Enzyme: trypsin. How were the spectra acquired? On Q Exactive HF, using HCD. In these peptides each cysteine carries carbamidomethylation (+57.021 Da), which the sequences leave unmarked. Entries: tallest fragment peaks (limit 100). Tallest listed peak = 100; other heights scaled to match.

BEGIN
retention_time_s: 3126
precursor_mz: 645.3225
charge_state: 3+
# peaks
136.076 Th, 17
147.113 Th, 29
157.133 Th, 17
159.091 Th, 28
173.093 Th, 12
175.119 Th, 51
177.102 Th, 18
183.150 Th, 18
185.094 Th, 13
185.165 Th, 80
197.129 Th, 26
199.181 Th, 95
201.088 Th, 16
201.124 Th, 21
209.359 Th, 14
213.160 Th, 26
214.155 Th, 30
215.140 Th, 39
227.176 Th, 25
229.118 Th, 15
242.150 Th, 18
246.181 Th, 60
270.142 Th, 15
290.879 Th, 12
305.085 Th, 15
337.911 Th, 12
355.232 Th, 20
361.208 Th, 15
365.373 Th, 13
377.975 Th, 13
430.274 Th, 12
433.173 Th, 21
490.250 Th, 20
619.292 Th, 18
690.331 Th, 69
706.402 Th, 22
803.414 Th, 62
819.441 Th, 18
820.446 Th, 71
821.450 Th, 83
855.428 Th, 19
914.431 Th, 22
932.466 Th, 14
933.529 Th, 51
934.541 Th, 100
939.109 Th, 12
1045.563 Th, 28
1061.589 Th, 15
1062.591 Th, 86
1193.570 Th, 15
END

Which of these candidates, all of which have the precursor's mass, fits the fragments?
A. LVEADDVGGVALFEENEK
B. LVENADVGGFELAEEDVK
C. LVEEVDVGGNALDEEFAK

Result: B, LVENADVGGFELAEEDVK.

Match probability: 99%
Peak identities:
  147.113 y1
  246.181 y2
  361.208 y3
  490.250 y4
  619.292 y5
  690.331 y6
  803.414 y7
  932.466 y8
  1193.570 y11
  213.160 b2
  855.428 b9
  185.165 a2